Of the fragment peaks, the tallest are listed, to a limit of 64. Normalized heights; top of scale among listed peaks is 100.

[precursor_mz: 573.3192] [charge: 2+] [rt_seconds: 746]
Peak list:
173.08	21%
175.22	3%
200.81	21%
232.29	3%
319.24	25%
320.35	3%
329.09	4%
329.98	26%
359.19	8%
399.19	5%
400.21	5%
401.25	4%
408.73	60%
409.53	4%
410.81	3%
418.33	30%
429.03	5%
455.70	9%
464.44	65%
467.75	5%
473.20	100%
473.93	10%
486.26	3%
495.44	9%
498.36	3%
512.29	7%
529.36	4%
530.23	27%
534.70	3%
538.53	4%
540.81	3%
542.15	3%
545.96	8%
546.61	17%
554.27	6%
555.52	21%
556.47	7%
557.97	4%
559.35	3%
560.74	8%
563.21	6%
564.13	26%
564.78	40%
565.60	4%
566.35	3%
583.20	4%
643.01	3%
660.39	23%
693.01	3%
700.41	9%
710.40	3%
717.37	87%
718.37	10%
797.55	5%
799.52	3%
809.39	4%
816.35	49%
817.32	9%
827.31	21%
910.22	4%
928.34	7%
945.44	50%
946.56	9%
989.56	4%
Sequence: SIEVGNKVSGR, confident, 99%
Modified residues: none
Matched intensity: 72%
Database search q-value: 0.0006
Taxon: Trichococcus patagoniensis
Order not shown by the fragments: N6-K7
Labelled peaks: y9(2+) (473.20); y7 (717.37); y9-H2O(2+) (464.44); y8(2+) (408.73); y9 (945.44); y8 (816.35); y4 (418.33); y10(2+) (530.23); precursor-H2O(2+) (564.13); b3 (329.98); y3 (319.24); y6 (660.39); a2 (173.08); b8 (827.31); y7+i (718.37); y7-NH3 or a7 (700.41); y9+i (946.56); y8+i (817.32); y7(2+) (359.19); y9-NH3 (928.34); b8-H2O (809.39); b6-NH3 (583.20); y1 (175.22); y2 (232.29); b7-H2O (710.40); b5 (486.26)

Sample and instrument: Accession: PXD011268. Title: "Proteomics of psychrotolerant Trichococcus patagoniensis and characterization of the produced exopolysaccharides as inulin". The sample was prepared from Trichococcus patagoniensis. Sample details: strain: DSM 18806T; material: cells; treatment: growth at 0 °C; extract: French press lysate, in-gel tryptic digest; fraction: gel slice d. Proteolysis was carried out with trypsin. Instrument and fragmentation method: LTQ Orbitrap, CID. Fragments were measured at unit resolution, so match them within 0.5 m/z.